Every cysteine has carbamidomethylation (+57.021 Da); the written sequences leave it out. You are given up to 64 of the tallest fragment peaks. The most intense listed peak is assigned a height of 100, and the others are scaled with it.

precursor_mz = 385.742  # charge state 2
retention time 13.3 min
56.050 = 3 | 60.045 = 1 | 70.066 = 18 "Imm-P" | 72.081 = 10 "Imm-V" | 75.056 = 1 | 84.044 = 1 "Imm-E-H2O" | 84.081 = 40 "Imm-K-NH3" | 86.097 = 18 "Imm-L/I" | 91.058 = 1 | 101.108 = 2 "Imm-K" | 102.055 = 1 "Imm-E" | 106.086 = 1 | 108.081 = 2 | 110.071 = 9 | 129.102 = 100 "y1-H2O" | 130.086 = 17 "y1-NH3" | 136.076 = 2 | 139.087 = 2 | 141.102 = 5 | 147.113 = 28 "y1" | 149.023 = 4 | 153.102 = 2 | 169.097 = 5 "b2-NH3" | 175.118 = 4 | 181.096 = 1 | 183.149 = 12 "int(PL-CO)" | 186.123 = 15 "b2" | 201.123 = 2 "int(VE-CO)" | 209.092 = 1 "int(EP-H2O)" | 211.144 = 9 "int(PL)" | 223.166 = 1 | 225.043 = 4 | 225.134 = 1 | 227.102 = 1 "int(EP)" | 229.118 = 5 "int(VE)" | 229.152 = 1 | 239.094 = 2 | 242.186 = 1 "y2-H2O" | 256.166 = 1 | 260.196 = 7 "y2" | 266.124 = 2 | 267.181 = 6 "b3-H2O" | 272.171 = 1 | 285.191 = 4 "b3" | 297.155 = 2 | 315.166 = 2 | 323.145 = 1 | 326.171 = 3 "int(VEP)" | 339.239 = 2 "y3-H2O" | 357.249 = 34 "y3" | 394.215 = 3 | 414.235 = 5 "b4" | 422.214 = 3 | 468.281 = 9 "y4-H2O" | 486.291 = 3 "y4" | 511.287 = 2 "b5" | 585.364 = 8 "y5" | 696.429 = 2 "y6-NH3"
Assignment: GKVEPLK
Confidence in the match: very strong, 99%
Other possibilities: none
Mods: none
Order taken from the database: G1-K2

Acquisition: Source species: Schistosoma mansoni. The sample: material: male head; time: adult, 45 days after mouse infection; sex: male. Digest: trypsin.